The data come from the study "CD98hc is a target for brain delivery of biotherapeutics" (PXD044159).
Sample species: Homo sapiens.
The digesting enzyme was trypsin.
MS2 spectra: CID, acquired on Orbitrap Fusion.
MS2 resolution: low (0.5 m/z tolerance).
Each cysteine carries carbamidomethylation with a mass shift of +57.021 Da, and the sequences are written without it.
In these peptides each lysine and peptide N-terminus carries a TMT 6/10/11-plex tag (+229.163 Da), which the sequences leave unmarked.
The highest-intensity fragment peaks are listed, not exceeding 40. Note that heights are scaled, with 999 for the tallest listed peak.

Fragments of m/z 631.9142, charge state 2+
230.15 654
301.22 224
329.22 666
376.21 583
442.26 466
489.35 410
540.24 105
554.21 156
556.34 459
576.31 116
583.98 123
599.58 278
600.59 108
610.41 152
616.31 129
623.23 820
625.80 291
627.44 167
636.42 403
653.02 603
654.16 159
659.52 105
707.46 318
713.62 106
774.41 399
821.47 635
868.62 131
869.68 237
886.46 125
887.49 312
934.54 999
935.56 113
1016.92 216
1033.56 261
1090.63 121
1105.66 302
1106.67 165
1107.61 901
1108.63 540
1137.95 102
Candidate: VLNAFLK
Probability: 99%
Elemental formula: C55[13C]8H105N11[15N]2O13 | Monoisotopic mass: 1261.8164 Da | Share of listed intensity explained: 54% | Protein's organism: Homo sapiens | Residues whose order the peaks leave open: none
Fragment matches: 301.22 is a1, 329.22 is b1, 376.21 is y1, 442.26 is b2, 489.35 is y2, 556.34 is b3, 610.41 is b4-NH3, 623.23 is parent-H2O++, 627.44 is b4, 636.42 is y3, 707.46 is y4, 774.41 is b5, 821.47 is y5, 887.49 is b6, 934.54 is y6, 935.56 is y6 iso1